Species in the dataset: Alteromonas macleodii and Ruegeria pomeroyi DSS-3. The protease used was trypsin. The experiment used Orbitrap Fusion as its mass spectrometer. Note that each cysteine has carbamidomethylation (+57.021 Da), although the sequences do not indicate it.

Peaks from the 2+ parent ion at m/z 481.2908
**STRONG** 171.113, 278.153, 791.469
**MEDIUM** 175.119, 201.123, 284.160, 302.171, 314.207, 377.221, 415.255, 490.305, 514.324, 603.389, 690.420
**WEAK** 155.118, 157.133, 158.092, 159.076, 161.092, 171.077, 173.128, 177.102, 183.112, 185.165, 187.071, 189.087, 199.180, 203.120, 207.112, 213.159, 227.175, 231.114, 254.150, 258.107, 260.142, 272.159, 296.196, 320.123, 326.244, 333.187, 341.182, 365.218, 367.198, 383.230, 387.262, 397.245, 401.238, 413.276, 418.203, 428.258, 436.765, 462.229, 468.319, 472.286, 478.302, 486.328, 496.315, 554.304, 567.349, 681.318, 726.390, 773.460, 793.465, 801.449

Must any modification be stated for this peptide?
No, there is none to report.

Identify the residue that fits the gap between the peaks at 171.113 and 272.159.
Here the gap is 101.046, a match for threonine (T) with its residue mass of 101.048.

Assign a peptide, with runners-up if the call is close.
AVTSLLVMK 99%

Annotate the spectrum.
278.15 = y2 +MK, 377.22 = y3 +V, 490.31 = y4 +L, 603.39 = y5 +L, 690.42 = y6 +S, 791.47 = y7 +T, 171.11 = b2 +AV, 272.16 = b3 +T, 260.14 = y2-H2O, 773.46 = y7-H2O, 436.77 = y8-H2O(2+), 254.15 = b3-H2O, 341.18 = b4-H2O, 567.35 = b6-H2O, 161.09 = internal-TS-CO, 171.08 = internal-TS-H2O, 173.13 = internal-VT-CO, 183.11 = internal-VT-H2O, 185.17 = internal-LV-CO, 189.09 = internal-TS, 199.18 = internal-LL-CO, 201.12 = internal-VT, 203.12 = internal-VM-CO, 213.16 = internal-LV, 227.18 = internal-LL, 231.11 = internal-VM, 284.16 = internal-TSL-H2O, 296.20 = internal-SLL-H2O, 302.17 = internal-TSL, 314.21 = internal-SLL, 326.24 = internal-LLV, 401.24 = internal-VTSL, 413.28 = internal-SLLV, 415.26 = internal-TSLL

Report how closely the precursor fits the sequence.
Referenced to the computed m/z of 481.2912, the error is -0.8 ppm.

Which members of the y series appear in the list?
y2, y3, y4, y5, y6 and y7.

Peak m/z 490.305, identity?
At m/z 490.305: y4, corresponding to the last 4 residues (LVMK), charge 1+.